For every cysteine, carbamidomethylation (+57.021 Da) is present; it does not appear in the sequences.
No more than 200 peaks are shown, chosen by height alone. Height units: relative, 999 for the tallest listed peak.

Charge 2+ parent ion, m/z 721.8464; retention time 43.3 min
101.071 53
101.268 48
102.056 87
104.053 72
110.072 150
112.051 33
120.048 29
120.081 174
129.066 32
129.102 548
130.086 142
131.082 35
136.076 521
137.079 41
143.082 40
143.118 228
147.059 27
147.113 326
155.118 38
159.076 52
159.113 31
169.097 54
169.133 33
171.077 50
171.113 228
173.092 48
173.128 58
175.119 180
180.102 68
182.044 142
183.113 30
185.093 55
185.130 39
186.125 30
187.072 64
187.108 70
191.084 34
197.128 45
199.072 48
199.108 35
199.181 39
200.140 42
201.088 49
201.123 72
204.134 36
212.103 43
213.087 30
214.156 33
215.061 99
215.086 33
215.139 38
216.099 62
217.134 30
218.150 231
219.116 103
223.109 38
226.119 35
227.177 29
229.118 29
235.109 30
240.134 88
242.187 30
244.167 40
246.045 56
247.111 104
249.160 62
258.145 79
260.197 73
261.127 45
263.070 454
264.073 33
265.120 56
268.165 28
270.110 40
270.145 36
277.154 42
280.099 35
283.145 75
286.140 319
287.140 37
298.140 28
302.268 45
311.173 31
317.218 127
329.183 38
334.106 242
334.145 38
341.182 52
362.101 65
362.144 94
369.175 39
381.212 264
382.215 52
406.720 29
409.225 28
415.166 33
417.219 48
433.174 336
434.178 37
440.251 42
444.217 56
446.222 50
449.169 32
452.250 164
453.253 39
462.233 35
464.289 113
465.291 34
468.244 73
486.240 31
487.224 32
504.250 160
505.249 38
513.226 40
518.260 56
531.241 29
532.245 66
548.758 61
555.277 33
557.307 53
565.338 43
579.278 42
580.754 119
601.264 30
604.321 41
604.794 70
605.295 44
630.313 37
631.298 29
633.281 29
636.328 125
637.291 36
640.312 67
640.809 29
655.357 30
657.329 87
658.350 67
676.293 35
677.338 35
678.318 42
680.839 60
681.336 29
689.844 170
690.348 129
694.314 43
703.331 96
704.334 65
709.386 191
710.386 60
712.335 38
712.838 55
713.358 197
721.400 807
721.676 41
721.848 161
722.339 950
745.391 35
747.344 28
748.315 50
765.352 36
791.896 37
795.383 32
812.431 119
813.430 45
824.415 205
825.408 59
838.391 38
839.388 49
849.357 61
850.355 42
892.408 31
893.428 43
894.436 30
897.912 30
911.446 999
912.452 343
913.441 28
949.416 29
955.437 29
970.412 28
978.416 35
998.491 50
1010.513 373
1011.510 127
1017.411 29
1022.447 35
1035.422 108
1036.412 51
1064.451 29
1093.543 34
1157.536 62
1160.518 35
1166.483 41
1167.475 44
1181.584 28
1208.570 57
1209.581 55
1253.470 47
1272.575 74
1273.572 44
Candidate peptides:
  VADM[+15.9949]VSDGSLAYAK | firm
Modified residues: oxidation on M4
Error: +1.6 ppm
Intensity explained: 49%
Backbone bonds with an ion: 11 of 13
Observed mass: 1441.678 Da
Residues the ladder does not order: V1-A2, G8-S9
Annotated peaks: 104.053 M immonium | 129.102 y1-H2O | 130.086 y1-NH3 | 136.076 Y immonium | 137.079 Y immonium 13C | 143.118 a2 | 147.113 y1 | 159.076 int. AD-CO | 159.113 int. VS-CO | 169.097 int. VS-H2O | 171.113 b2 | 185.130 int. LA | 187.072 int. AD | 187.108 int. VS | 200.140 y2-H2O | 201.123 y2-NH3 | 218.150 y2 | 219.116 int. M[+15.9949]V-CO | 235.109 int. AY | 247.111 int. M[+15.9949]V | 258.145 a3 | 263.070 int. DM[+15.9949] | 264.073 int. DM[+15.9949] 13C | 286.140 b3 | 329.183 int. GSLA | 334.106 int. ADM[+15.9949] | 334.145 int. M[+15.9949]VS | 369.175 b4-CH4SO | 381.212 y3 | 382.215 y3 13C | 415.166 b4-H2O | 433.174 b4 | 434.178 b4 13C | 449.169 int. DM[+15.9949]VS | 452.250 y4 | 453.253 y4 13C | 468.244 b5-CH4SO | 504.250 a5 | 505.249 a5 13C | 532.245 b5 | 555.277 b6-CH4SO | 565.338 y5 | 579.278 y11^2+ | 601.264 b6-H2O | 689.844 precursor-CH4SO^2+ | 690.348 precursor-CH4SO^2+ 13C | 709.386 y7 | 710.386 y7 13C | 712.838 precursor-H2O^2+ | 721.848 precursor^2+ | 824.415 y8 | 893.428 y9-H2O | 894.436 y9-H2O 13C | 911.446 y9 | 912.452 y9 13C | 1010.513 y10 | 1011.510 y10 13C | 1272.575 y12 | 1273.572 y12 13C
Probable second peptide in the scan: KNNVAADVVSMGETDDNQEK, 3+, precursor 722.00. Ions: 518.260 y4 | 633.281 y5 | 713.358 b7 | 748.315 y6 | 812.431 b8 | 849.357 y7 | 1035.422 y9

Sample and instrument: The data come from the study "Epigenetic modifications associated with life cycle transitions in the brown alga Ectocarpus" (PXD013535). Sample: Ectocarpus siliculosus. Sample conditions: strain: Ec32; material: histones from isolated nuclei; extract: acid-extracted histones, SDS-PAGE gel band, protease digest. The digest was prepared with trypsin. Tandem mass spectra were obtained on Q Exactive HF-X by means of HCD fragmentation.